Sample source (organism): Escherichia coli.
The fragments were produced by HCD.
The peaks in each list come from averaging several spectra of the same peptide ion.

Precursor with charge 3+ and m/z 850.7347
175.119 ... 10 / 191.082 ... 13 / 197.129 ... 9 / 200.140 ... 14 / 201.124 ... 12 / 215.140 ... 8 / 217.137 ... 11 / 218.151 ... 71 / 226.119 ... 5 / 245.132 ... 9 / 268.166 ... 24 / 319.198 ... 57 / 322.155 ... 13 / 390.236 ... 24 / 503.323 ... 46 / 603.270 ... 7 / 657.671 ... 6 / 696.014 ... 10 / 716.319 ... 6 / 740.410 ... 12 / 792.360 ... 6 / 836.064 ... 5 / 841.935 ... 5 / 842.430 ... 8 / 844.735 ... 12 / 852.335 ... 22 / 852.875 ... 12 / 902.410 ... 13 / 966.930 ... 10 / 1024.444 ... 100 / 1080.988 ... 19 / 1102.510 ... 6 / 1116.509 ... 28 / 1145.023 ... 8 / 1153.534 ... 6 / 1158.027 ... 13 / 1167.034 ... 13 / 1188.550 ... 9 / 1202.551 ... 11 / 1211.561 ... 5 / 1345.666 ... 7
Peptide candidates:
1. YWDDRDTPRPESWVEDIATAK, 0.99
Mods: none
Calculated mass: 2549.1823 Da
Matched intensity: 72%
Cleavages seen: 11 of 20
Protein: Periplasmic trehalase (treA, P13482)
Residues: 269-289
Fragment matches:
y2-18: 200.14
y2-17: 201.12
y2: 218.15
y3: 319.20
a2: 322.16
y4: 390.24
y5: 503.32
b9^2: 603.27
y18^3: 696.01
b11^2: 716.32
parent-18^3: 844.74
b13^2: 852.88
b14^2: 902.41
b15^2: 966.93
b16^2: 1024.44
b17^2: 1080.99
b18^2: 1116.51
b19-18^2: 1158.03
b19^2: 1167.03
b20^2: 1202.55
y12: 1345.67